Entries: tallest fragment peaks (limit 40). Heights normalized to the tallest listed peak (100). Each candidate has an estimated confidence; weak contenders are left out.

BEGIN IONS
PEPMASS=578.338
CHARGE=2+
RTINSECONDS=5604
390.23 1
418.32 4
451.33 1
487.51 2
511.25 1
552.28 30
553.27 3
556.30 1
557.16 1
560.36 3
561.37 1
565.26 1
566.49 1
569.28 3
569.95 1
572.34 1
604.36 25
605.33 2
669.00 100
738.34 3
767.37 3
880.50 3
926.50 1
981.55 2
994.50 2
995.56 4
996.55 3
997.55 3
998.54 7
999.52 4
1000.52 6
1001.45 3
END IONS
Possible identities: {"(tmtpro)-IADYLTR": "99%"}
PTMs: a TMTpro tag on the N-terminus | Molecular formula: C46[13C]7H87N11[15N]2O15 | Intensity explained: 35% | Bond coverage: 5 of 6 | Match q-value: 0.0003 | Protein: Protein CIP2A (CIP2A, Q8TCG1)
Assignments: y(4) (552.28); y(6) (738.34); b(1) (418.32); b(3) (604.36); b(4) (767.37); b(5) (880.50); b(6) (981.55); p-H2O++ (569.28); y(4) iso1 (553.27); b(3) iso1 (605.33)

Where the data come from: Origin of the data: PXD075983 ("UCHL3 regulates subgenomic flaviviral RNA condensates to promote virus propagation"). Species of origin: Homo sapiens. Recorded for this sample: strain: HEK293; material: streptavidin pulldown of cell lysate; extract: biotinylated proteins (BASU proximity labelling, streptavidin enrichment); mixed conditions: ZIKV sfRNA-BoxB or control RNA motif, Zika virus or mock infection. Proteins were proteolysed with trypsin. Note that the data were acquired on Q Exactive HF with CID fragmentation. MS2 resolution: low (0.5 m/z tolerance).